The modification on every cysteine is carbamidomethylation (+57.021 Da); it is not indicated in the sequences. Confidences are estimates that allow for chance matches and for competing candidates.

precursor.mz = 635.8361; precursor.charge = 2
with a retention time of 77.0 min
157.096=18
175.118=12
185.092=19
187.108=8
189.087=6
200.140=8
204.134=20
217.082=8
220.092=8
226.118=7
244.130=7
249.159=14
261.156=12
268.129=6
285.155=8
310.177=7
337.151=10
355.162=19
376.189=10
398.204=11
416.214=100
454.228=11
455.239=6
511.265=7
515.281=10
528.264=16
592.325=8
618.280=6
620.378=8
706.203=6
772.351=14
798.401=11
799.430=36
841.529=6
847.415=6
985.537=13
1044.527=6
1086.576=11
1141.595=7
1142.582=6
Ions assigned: 204.134: y2 +GK, 416.214: y4 +PD, 515.281: y5 +V, 799.430: y8 +GNL, 985.537: y10 +SV, 1086.576: y11 +T, 592.325: y12^2 +P, 185.092: b2 +SP, 187.108: y2-NH3, 398.204: y4-H2O, 268.129: b3-H2O, 355.162: b4-H2O, 454.228: b5-H2O, 157.096: a2, 189.087: int(TS), 226.118: int(SVG-H2O), 244.130: int(SVG), 285.155: int(GNL)
Candidate sequences:
#1 SPTSVGNLVPDGK (prob. 99%)
Modifications: none
Chemical formula: C54H91N15O20
Calculated monoisotopic mass: 1269.6565 Da
Precursor mass error: +0.9 ppm
Backbone bonds with an ion: 7 of 12
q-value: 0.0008
From protein: Dihydrolipoyl dehydrogenase (lpdA, O66945)
Taxon: Aquifex aeolicus
Specificity: one end was not made by the enzyme
Order not fixed by the main ion series: S4-V5, G6-L8, P10-D11, G12-K13

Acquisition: Source organism: Aquifex aeolicus. Shotgun proteomic profiling of the chemolithoautotrophic hyperthermophile Aquifex aeolicus grown on hydrogen, thiosulfate and CO2, to check which carbon fixation enzymes (reverse TCA cycle, putative Wood-Ljungdahl-like pathway) are produced. These two runs are duplicate total-protein extracts prepared with the S-Trap method; there is no experimental contrast. Sample details: strain: VF5; material: cells; medium: SME mineral medium with thiosulfate under H2/CO2; time: late exponential phase; extract: total protein extract (5% SDS), S-Trap digestion. Peptides were generated by digestion with trypsin. Run on Q Exactive, fragmented with HCD.